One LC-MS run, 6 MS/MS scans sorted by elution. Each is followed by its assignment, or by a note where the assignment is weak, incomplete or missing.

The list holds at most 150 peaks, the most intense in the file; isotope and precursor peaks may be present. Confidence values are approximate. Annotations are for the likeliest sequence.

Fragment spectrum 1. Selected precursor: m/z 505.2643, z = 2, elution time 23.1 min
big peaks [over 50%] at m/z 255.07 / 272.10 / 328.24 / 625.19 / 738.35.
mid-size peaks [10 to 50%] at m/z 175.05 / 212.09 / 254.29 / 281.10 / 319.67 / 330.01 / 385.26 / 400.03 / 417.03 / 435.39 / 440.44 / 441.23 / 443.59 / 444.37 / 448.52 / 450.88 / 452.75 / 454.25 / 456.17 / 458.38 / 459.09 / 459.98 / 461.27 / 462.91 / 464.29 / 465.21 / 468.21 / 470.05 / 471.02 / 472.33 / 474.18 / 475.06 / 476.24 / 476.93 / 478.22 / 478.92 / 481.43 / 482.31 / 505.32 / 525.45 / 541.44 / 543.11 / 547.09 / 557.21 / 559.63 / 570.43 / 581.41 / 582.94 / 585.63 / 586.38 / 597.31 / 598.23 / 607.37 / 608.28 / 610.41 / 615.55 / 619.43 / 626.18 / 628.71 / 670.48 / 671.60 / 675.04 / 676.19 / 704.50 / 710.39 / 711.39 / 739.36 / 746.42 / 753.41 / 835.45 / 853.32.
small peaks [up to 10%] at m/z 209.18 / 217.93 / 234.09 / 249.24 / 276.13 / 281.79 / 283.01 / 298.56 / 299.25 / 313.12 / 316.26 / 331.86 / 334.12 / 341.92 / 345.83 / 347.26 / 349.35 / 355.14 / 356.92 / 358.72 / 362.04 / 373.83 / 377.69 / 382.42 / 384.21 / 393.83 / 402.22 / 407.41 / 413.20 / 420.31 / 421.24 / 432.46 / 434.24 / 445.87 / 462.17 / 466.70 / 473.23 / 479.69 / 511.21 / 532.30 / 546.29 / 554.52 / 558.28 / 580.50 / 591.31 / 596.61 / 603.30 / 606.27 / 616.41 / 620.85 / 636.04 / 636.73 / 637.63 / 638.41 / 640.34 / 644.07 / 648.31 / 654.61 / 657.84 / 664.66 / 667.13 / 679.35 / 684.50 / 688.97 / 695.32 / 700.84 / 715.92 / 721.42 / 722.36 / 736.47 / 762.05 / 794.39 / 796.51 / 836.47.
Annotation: 175.05 y(1) +R, 272.10 y(2) +P, 385.26 y(3) +L, 853.32 y(7), 625.19 b(5), 738.35 b(6) +L, 255.07 y(2)-NH3, 626.18 b(5) 13C, 739.36 b(6) 13C
Possible identities:
#1 RGYM[Oxidation]TLPR (confidence 0.40)
#2 RC[Carbamidomethyl]HRQPR (confidence 0.20)

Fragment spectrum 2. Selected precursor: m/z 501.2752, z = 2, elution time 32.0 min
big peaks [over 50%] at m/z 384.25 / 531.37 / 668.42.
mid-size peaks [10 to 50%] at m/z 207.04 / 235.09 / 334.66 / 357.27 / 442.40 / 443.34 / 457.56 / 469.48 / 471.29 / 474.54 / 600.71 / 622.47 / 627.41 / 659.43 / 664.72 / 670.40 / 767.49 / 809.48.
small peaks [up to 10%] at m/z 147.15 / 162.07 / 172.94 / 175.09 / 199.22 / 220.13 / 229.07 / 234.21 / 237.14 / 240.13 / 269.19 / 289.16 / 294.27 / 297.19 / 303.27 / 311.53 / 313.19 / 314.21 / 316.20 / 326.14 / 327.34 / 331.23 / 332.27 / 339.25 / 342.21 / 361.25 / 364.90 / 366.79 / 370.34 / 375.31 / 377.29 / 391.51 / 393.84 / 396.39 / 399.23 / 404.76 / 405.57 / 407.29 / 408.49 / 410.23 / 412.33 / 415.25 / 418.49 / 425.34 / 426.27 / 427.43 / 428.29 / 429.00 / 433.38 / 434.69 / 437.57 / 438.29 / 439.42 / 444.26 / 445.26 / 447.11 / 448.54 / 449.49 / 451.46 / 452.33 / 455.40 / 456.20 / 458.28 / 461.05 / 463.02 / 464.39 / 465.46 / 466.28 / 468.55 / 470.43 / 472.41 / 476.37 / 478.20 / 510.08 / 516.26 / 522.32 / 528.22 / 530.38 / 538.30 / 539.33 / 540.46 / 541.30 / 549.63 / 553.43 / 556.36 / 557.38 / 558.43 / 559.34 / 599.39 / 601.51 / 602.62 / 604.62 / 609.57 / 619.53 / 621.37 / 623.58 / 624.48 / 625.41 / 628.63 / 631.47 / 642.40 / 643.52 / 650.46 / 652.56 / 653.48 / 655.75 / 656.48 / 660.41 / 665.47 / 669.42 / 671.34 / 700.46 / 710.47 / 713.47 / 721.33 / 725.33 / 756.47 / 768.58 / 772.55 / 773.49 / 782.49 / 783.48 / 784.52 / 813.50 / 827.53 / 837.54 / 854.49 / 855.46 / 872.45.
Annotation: 147.15 y(1) +K, 375.31 y(3) +T[Formyl]V, 474.54 y(4) +V, 531.37 y(5) +G, 668.42 y(6) +H, 334.66 y(6)++, 767.49 y(7) +V, 384.25 y(7)++, 235.09 b(2) +SF, 471.29 b(4) +VH, 627.41 b(6) +GV, 756.47 b(7) +T[Formyl], 855.46 b(8) +V, 357.27 y(3)-H2O, 316.20 b(3)-H2O, 207.04 a(2), 472.41 b(4) 13C, 669.42 y(6) 13C, 768.58 y(7) 13C
Possible identities:
#1 SFVHGVT[Formyl]VK (confidence 0.85)
Bonds covered: 7 of 8

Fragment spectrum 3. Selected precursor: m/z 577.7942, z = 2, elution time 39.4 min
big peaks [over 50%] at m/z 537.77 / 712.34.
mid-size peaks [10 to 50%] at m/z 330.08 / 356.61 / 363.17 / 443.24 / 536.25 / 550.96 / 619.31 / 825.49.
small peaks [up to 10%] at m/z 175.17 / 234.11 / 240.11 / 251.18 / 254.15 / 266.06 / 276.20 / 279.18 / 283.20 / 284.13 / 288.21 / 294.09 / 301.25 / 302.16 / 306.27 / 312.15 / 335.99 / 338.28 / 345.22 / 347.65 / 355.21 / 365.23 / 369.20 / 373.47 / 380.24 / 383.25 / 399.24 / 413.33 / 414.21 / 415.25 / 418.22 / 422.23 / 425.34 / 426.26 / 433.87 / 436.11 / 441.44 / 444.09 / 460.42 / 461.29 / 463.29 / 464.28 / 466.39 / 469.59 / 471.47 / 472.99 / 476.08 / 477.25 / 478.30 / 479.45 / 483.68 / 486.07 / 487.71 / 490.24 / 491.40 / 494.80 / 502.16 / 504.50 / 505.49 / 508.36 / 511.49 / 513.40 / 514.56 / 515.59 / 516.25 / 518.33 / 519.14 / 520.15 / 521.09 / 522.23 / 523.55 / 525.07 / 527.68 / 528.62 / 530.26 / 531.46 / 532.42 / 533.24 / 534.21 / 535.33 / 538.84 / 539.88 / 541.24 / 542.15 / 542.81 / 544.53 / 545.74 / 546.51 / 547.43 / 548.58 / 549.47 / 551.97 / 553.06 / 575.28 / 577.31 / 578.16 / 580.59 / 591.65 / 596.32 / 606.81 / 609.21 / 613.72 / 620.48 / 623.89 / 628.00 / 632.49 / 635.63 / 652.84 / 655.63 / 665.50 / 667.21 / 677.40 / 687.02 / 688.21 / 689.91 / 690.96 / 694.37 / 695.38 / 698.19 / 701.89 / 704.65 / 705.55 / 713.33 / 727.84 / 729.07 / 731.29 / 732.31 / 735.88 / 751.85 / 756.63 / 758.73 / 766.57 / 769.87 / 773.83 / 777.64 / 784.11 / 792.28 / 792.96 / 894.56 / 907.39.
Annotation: 175.17 y(1) +R, 363.17 y(3) +ST, 575.28 y(5) +PD, 712.34 y(6) +H, 356.61 y(6)++, 825.49 y(7) +L, 330.08 b(3) +[Formyl]-TSL, 443.24 b(4) +L, 677.40 b(6) +HP, 345.22 y(3)-H2O, 694.37 y(6)-H2O, 312.15 b(3)-H2O, 302.16 a(3), 415.25 a(4), 444.09 b(4) 13C, 695.38 y(6)-H2O 13C, 713.33 y(6) 13C
Possible identities:
#1 [Formyl]-TSLLHPDSTR (confidence 0.70)
#2 TS[Formyl]LLHPDSTR (confidence 0.10)
#3 T[Formyl]SLLHPDSTR (confidence 0.10)

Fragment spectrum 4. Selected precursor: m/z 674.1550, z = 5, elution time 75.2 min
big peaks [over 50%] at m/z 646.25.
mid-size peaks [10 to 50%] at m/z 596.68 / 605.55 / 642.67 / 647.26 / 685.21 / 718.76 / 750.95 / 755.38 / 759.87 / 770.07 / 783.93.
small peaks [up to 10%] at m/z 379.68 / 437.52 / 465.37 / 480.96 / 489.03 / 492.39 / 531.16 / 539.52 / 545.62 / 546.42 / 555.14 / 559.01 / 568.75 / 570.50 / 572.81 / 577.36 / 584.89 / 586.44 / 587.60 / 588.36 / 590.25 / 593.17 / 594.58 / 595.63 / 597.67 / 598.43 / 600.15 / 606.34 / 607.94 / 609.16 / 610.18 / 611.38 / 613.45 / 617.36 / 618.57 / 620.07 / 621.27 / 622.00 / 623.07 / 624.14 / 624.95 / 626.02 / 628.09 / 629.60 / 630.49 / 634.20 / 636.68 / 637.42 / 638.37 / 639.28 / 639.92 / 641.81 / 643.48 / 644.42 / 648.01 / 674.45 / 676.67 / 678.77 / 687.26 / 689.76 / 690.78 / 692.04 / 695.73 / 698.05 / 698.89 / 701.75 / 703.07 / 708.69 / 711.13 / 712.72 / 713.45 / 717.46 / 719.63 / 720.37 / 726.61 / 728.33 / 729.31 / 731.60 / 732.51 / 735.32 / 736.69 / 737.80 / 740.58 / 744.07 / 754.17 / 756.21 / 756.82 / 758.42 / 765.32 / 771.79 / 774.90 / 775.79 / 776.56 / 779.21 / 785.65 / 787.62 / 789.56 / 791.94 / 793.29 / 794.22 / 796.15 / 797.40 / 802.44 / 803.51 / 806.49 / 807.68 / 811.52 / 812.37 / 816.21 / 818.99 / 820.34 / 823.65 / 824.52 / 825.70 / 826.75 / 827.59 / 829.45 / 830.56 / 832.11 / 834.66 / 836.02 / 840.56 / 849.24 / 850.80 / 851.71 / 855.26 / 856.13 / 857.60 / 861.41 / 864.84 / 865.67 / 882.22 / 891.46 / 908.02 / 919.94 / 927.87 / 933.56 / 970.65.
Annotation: nothing assigned
Possible identities: no confident match

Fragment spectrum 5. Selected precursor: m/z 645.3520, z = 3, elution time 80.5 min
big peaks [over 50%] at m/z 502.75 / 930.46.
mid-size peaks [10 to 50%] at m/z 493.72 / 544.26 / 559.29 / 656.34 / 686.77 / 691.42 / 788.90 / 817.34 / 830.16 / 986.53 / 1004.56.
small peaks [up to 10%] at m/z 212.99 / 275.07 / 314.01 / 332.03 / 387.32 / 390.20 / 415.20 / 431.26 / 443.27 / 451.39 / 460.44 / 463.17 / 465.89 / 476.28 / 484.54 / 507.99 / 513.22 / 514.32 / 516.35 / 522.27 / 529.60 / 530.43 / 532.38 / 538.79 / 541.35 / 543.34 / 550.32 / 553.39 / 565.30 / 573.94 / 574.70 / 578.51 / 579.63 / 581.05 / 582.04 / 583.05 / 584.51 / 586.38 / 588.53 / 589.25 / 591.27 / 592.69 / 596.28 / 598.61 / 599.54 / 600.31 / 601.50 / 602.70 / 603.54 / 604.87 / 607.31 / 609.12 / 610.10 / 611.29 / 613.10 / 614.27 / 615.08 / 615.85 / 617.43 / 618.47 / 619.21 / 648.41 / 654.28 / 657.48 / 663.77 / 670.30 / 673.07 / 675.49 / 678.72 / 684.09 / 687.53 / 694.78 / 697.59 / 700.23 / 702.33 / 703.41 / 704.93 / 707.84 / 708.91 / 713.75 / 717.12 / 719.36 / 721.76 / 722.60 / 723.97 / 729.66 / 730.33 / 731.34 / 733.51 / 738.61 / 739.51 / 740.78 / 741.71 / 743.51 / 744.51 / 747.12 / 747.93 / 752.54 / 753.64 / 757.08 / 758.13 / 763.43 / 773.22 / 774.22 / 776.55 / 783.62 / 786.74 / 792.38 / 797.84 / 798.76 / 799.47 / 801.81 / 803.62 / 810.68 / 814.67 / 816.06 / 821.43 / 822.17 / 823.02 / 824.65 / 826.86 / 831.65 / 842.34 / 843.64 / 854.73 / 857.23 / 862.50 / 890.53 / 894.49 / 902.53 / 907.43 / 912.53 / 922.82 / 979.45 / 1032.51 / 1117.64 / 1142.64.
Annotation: 431.26 y(4), 544.26 y(5) +I, 691.42 y(6) +F, 792.38 y(7) +T, 907.43 y(8) +D, 1004.56 y(9) +P, 502.75 y(9)++, 559.29 y(10)++ +L, 830.16 y(14)++, 817.34 b(6), 930.46 b(7) +L, 752.54 b(12)++, 986.53 y(9)-H2O, 493.72 y(9)-H2O++, 686.77 b(11)-H2O++
Possible identities:
#1 [Formyl]-FVDKLWLPDTFIVNAK (confidence 0.85)
Bonds covered: 8 of 15

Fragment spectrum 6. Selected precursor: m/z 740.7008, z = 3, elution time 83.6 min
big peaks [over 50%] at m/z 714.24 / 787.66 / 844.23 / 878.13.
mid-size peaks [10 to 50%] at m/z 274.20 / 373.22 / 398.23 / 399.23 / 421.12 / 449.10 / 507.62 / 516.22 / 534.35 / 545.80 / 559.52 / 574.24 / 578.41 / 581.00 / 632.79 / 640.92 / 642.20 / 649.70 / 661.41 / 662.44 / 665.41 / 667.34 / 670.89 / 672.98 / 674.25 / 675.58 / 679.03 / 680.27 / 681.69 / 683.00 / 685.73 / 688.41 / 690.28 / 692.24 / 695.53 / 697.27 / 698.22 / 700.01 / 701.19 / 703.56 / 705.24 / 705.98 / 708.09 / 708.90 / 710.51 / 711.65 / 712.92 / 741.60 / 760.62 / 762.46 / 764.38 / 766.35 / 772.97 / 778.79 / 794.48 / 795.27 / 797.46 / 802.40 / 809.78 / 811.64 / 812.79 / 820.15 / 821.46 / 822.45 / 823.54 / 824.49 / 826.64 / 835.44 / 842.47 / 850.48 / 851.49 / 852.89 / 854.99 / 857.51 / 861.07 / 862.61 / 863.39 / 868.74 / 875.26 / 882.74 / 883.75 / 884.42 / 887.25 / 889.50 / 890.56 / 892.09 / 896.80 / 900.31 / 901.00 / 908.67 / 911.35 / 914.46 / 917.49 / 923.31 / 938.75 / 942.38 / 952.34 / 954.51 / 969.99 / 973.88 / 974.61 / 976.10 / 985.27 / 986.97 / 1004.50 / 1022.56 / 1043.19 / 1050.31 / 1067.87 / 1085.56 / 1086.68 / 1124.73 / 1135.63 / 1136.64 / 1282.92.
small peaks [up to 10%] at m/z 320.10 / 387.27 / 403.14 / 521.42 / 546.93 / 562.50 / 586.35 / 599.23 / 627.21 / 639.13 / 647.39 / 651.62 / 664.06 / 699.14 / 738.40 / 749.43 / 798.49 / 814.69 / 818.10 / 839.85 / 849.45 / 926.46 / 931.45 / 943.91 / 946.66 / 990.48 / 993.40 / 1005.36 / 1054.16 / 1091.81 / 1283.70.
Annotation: 274.20 y(3) +PSA, 421.12 y(4) +F, 534.35 y(5) +I, 647.39 y(6) +L, 794.48 y(7) +F, 851.49 y(8) +G, 1085.56 y(10) +FS, 692.24 b(6), 1135.63 b(10), 642.20 b(11)++ +F, 714.24 b(13)++ +SG, 787.66 b(14)++ +F, 844.23 b(15)++ +L, 900.31 b(16)++ +I, 1022.56 b(9) or b(18)++, 1136.64 b(10) 13C
Possible identities:
#1 IYQGTEAD[Carbamidomethyl]SIFSGFLIFPSA (confidence 0.15)
#2 [Carbamidomethyl]-IYQGTEADSIFSGFLIFPSA (confidence 0.15)
#3 IYQGTE[Carbamidomethyl]ADSIFSGFLIFPSA (confidence 0.05)

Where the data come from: Species in the dataset: Mus musculus and Rattus norvegicus. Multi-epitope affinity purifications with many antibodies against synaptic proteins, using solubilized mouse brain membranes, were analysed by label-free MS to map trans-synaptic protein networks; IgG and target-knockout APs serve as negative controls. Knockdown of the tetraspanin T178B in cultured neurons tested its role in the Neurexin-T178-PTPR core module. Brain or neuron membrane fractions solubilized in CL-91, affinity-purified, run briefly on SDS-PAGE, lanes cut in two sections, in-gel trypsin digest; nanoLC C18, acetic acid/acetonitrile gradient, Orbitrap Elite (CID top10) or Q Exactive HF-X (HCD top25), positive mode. Sample conditions: material: brain membrane fraction; treatment: affinity purification with anti-GBRA1; method: Orbitrap Elite, CID top10. Proteolysis: trypsin. Fragment tolerance: 0.5 m/z.